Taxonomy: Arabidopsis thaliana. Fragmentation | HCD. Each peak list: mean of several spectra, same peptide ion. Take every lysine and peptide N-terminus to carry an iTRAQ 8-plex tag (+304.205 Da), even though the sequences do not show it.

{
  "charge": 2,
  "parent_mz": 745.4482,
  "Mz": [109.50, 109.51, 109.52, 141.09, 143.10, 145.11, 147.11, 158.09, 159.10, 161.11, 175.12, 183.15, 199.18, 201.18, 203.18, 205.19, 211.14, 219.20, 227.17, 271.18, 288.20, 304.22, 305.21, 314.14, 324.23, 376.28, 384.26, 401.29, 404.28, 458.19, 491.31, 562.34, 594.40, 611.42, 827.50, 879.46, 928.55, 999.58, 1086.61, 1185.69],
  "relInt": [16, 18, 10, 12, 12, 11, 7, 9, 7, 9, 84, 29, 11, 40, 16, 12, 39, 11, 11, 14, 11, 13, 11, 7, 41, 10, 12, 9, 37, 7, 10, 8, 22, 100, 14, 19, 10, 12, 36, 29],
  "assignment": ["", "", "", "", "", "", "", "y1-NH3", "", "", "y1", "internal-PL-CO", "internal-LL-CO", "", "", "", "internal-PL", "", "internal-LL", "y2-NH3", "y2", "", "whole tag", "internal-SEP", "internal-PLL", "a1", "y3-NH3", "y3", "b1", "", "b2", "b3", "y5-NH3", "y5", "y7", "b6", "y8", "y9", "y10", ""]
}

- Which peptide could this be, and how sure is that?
  VSATSEPLLLR
Probability: 0.99
Runners-up: -

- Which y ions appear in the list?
  y1, y2, y3, y5, y7, y8, y9 and y10.

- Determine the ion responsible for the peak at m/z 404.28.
  Assignment for m/z 404.28: b1, i.e. the first residue (V), charge 1+.